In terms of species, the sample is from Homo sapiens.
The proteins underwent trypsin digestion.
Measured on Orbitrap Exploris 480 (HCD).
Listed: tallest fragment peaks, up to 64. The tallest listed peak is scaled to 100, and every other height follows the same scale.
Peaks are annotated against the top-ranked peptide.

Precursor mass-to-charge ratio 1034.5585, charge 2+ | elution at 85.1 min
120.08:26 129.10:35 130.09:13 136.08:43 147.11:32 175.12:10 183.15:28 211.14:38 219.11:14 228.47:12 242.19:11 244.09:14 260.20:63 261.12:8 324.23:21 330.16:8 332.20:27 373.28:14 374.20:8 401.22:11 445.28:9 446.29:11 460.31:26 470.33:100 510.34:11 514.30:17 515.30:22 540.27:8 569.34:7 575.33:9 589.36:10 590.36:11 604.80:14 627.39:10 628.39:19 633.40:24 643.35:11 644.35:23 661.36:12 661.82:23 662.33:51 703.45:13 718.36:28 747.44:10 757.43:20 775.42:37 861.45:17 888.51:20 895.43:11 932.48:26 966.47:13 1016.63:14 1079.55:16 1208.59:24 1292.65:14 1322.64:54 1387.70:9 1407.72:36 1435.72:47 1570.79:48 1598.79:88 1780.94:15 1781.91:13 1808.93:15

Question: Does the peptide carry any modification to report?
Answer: The answer is no.

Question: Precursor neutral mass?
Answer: 2067.102 Da, i.e. (m/z − 1.00728) × 2.

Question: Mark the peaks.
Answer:
- y1 +K, 147.11
- y2 +L, 260.20
- y3 +I, 373.28
- y4 +P, 470.33
- y5 +Y, 633.40
- b5, 569.34
- b7 +YE, 861.45
- b8 +A, 932.48
- b9 +F, 1079.55
- b9^2, 540.27
- b10 +E, 1208.59
- b10^2, 604.80
- b11 +N, 1322.64
- b11^2, 661.82
- b12 +I, 1435.72
- b12^2, 718.36
- b13 +Y, 1598.79
- b15 +PI, 1808.93
- y1-H2O, 129.10
- y1-NH3, 130.09
- y2-H2O, 242.19
- a12, 1407.72
- a13, 1570.79
- a15, 1780.94
- internal PI-CO, 183.15
- internal PI, 211.14
- internal AF, 219.11
- internal EN, 244.09
- internal YP, 261.12
- internal PIL, 324.23
- internal IYP, 374.20
- Imm-F, 120.08
- Imm-Y, 136.08

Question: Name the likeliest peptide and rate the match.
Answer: VRAEIYEAFENIYPILK
Est. probability: 99%

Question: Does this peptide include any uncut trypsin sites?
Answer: After R2; 1 in total.

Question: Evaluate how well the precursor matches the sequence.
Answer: Error in ppm: -0.8 (calculated m/z 1034.5593).

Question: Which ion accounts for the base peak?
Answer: m/z 470.33 is y4: the last 4 residues (PILK), charge 1+.

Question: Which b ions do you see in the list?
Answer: b5, b7, b8, b9, b10, b11, b12, b13 and b15.